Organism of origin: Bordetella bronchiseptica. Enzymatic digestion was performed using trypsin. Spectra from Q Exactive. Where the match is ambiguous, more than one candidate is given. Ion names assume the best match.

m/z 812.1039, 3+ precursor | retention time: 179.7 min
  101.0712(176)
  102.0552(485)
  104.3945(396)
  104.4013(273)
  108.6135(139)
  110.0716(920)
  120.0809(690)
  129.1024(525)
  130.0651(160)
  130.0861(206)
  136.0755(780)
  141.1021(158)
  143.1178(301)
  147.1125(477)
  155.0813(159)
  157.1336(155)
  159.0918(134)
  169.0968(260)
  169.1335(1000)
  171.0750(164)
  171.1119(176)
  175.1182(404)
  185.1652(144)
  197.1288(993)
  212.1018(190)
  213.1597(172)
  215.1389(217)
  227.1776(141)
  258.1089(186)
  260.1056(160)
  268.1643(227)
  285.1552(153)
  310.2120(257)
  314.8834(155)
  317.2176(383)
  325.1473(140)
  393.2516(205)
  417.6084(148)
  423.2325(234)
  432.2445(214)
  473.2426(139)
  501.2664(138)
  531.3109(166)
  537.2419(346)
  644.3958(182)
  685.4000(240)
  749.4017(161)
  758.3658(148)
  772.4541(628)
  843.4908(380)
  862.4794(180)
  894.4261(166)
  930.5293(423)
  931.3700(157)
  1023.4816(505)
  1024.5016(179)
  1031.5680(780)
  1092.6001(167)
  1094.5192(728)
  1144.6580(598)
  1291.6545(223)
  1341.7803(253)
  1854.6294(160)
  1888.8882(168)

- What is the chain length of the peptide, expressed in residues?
  26 amino acid residues.

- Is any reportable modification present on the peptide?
  None to report.

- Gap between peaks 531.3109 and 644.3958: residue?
  The peaks are 113.0849 apart, matching leucine or isoleucine (L/I) with residue mass 113.0841.

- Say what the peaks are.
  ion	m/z
Imm-E	102.0552
Imm-H	110.0716
y1-H2O	129.1024
y1-NH3	130.0861
int. AP-CO	141.1021
int. GL-CO	143.1178
y1	147.1125
int. AP	169.0968
int. GL	171.1119
int. VI-CO	185.1652
b2-H2O	197.1288
int. VI	213.1597
b2	215.1389
int. GEA	258.1089
b3-H2O	268.1643
int. PVI	310.2120
y3	317.2176
b4	423.2325
y4	432.2445
y5	531.3109
y6	644.3958
y8	772.4541
y9	843.4908
y10	930.5293
b11	1023.4816
y11	1031.5680
b12	1094.5192
y12	1144.6580

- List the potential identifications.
  LTAHTAANGGEAPVITSAGALVDGLK
P(correct): 99%
Not ruled out: nothing close

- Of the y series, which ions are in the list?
  y1, y3, y4, y5, y6, y8, y9, y10, y11 and y12.

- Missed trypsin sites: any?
  No.